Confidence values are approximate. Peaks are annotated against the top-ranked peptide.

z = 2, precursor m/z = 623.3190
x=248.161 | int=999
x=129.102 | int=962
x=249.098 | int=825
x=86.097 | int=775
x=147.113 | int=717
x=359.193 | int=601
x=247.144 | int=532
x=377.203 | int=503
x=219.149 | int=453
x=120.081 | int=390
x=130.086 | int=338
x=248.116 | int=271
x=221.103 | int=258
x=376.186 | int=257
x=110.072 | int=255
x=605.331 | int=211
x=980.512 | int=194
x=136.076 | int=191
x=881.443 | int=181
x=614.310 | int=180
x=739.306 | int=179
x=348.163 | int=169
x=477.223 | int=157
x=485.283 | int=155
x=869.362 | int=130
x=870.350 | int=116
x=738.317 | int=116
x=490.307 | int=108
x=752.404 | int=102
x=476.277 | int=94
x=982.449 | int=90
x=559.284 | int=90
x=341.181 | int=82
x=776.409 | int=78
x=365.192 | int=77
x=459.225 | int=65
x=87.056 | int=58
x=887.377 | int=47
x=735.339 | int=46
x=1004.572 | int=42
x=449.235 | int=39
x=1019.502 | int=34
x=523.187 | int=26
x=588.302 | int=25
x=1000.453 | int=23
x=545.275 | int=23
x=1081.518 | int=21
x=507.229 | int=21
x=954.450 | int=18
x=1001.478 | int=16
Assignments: 147.11 = y1 +K, 490.31 = y4 +MLV, 605.33 = y5 +D, 752.40 = y6 +F, 881.44 = y7 +E, 980.51 = y8 +V, 559.28 = y9^2 +H, 365.19 = b3 +QHV, 887.38 = b7, 1000.45 = b8 +L, 129.10 = y1-H2O, 130.09 = y1-NH3, 588.30 = y5-NH3, 248.12 = b2-H2O, 249.10 = b2-NH3, 348.16 = b3-NH3, 738.32 = b6-H2O, 739.31 = b6-NH3, 869.36 = b7-H2O, 870.35 = b7-NH3, 982.45 = b8-H2O, 1081.52 = b9-H2O, 614.31 = precursor-H2O^2, 376.19 = VEF internal, 459.23 = DMLV internal, 507.23 = FDML internal, 523.19 = EFDM internal, 86.10 = Imm-L/I, 110.07 = Imm-H, 120.08 = Imm-F
Putative IDs: {"QHVEFDMLVK": 0.99}
Mods: none; Formula: C56H88N14O16S; Calculated monoisotopic mass: 1244.6223 Da; Matched intensity: 61%; Bonds covered: 9 of 9; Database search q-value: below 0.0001; Protein's organism: Mus musculus; Precursor neutral mass: 1244.623 Da; Residues the ladder does not order: none

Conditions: Organism: Mus musculus. The sample: material: nuclear extract; extract: GFP-trap immunoprecipitate. Proteolytic enzyme: trypsin. Fragment spectra were generated by HCD and measured on Q Exactive HF-X.